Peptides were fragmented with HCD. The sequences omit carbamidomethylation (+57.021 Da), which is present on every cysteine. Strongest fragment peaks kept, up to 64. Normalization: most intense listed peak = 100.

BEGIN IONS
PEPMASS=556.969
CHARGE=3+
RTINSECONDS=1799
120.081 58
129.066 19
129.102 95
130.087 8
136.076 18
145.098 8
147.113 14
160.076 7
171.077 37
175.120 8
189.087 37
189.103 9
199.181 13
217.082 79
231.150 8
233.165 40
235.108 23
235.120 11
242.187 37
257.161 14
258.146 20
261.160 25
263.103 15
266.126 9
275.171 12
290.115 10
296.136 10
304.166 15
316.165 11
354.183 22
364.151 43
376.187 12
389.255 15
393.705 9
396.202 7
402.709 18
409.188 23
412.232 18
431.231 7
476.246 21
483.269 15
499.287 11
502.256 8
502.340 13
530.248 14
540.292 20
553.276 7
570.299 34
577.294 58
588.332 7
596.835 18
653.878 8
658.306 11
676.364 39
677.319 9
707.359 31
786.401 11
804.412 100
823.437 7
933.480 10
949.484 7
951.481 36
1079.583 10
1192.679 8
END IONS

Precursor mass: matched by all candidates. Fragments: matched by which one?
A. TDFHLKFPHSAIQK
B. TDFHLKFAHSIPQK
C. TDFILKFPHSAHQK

C, which is TDFILKFPHSAHQK.

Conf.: 99%
Labelled peaks: 120.081 immonium F; 129.102 y1-H2O; 130.087 y1-NH3; 147.113 y1; 189.087 a2; 217.082 b2; 233.165 int FI-CO; 235.108 int DF-CO; 235.120 int PH; 242.187 int LK; 257.161 y2-H2O; 258.146 y2-NH3; 261.160 int FI; 263.103 int DF; 266.126 int HQ; 275.171 y2; 296.136 int HSA; 354.183 y6(2+); 364.151 b3; 376.187 int DFI; 389.255 int LKF; 393.705 y7-H2O(2+); 402.709 y7(2+); 412.232 y3; 476.246 y8(2+); 483.269 y4; 502.340 int FILK; 530.248 int PHSAH; 540.292 y9(2+); 553.276 y5-NH3; 570.299 y5; 596.835 y10(2+); 658.306 int PHSAHQ; 707.359 y6; 786.401 y7-H2O; 804.412 y7; 951.481 y8; 1079.583 y9